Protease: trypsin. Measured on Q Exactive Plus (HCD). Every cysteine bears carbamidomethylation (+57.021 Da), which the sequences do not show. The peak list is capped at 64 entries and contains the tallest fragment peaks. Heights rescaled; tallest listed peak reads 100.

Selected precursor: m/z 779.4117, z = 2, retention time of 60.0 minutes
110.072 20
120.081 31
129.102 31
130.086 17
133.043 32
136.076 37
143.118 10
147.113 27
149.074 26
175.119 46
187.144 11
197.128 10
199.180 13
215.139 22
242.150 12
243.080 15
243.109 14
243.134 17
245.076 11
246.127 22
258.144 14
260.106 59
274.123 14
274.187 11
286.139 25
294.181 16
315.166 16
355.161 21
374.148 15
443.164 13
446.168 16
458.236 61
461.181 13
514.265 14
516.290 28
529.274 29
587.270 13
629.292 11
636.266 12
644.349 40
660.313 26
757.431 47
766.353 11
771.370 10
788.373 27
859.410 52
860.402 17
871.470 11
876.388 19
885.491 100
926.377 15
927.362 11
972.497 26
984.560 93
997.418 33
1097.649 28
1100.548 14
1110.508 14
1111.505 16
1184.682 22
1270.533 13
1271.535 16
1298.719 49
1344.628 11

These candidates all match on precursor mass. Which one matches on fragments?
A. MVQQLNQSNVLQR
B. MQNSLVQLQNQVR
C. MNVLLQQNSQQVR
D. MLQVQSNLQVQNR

Best fit: B
b and y ions matched in the spectrum: 1 for A, 13 for B, 3 for C and 5 for D.

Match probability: 99%
Ions assigned: y1 175.119; b2-NH3 243.080; b2 260.106; y2 274.187; internal-NSL 315.166; b3 374.148; b4 461.181; y4 516.290; y5 644.349; y6 757.431; y7 885.491; y8 984.560; y9 1097.649; y10 1184.682; y11 1298.719